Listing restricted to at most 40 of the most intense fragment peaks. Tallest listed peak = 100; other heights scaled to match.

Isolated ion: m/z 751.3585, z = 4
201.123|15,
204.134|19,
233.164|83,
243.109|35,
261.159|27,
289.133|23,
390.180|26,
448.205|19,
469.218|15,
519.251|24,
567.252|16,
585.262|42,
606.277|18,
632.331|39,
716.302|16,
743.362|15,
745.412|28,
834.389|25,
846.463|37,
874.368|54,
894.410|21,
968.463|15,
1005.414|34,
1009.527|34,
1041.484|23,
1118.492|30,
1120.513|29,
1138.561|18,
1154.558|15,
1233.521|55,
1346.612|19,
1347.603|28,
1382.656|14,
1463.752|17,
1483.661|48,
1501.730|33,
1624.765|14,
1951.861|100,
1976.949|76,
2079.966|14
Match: FLNQFIC[Carbamidomethyl]KPNWAHIDLMGTMHEDGK
Confidence in the match: near certain
Modifications: carbamidomethylation on C7; Molecular formula: C134H200N36O37S3; Mass error: +0.4 ppm; Bond coverage: 14 of 24; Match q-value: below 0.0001; From protein: Cytosol aminopeptidase domain-containing protein (g.36720, A0A1B6EUW7); Position in protein: 298-322; Neutral mass: 3001.405 Da; Order not shown by the fragments: F1-L2, N3-I6, P9-A12, G18-T19, E22-D23, G24-K25
Fragment matches:
204.134: y2
233.164: a2
243.109: NQ internal
261.159: b2
289.133: C[Carbamidomethyl]K internal
390.180: NQF internal
448.205: y4
469.218: PNWA internal
567.252: y5-H2O
585.262: y5
606.277: PNWAH internal
716.302: y6
745.412: b6-H2O
874.368: y8
1005.414: y9
1118.492: y10
1120.513: y19++
1233.521: y11
1346.612: y12
1483.661: y13
1501.730: b12-H2O
1951.861: y17
2079.966: y18
Probable co-eluting peptide: QKPWFGIEQEYTLLETNR, charge 3, m/z 751.38; its peaks: y4 519.251, y5 632.331, y7 846.463, y8 1009.527

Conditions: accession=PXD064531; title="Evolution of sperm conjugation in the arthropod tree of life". Conditions of this sample: organism: Cuerna striata; material: spermatostyles (pooled from several males); extract: SDS-PAGE gel slice, in-gel tryptic digest; fraction: gel slice 2. The protease used was trypsin. The mass spectrometer was Orbitrap Fusion Lumos.